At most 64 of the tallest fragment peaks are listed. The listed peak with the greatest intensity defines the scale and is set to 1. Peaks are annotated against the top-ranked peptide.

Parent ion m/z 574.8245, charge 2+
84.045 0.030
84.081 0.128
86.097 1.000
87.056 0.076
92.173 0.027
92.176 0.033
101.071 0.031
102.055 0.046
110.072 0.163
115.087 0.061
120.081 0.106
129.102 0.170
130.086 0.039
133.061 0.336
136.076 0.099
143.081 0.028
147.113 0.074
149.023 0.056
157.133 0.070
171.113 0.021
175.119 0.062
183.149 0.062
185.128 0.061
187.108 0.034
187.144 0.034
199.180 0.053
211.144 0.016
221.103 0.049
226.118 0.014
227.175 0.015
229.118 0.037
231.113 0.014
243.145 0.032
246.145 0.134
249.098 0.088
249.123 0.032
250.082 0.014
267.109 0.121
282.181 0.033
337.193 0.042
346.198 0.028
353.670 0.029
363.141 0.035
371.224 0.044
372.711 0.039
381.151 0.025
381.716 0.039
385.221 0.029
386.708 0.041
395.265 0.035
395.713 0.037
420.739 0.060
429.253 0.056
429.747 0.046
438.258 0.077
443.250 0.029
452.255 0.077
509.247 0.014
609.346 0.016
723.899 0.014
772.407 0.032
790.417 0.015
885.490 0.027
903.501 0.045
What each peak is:
y1+ 133.061
y2+ 246.145
b2+ 267.109
b3+ 381.151
b4+ 509.247
b7+ 790.417
b7++ 395.713
b8+ 903.501
b8++ 452.255
y2-NH3+ 229.118
b2-H2O+ 249.098
b3-H2O+ 363.141
b7-H2O+ 772.407
b7-H2O++ 386.708
b8-H2O+ 885.490
b8-H2O++ 443.250
a1+ 102.055
internal IA-CO 157.133
internal PI-CO 183.149
internal IA 185.128
internal LI-CO 199.180
internal PI 211.144
internal LI 227.175
internal NK 243.145
internal PIA 282.181
internal PIAL 395.265
E-H2O immonium 84.045
K-NH3 immonium 84.081
L/I immonium 86.097
N immonium 87.056
H immonium 110.072
Leading candidate: EHNKPIALIN
Confidence: very strong
Could also be: -
Modifications: none | Elemental formula: C51H85N15O15 | Bonds covered: 6 of 9 | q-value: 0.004 | Source protein: PTS system, Lactose/Cellobiose specific IIB subunit (VSAL_I1659, B6EMG0) | Precursor neutral mass: 1147.634 Da | Peptide ends: one end was not made by the enzyme

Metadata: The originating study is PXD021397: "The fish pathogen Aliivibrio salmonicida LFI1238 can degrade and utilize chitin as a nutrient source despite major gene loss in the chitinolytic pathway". Taxonomy: Aliivibrio salmonicida LFI1238. Proteolytic enzyme: trypsin. Spectra were recorded on Q Exactive using HCD fragmentation.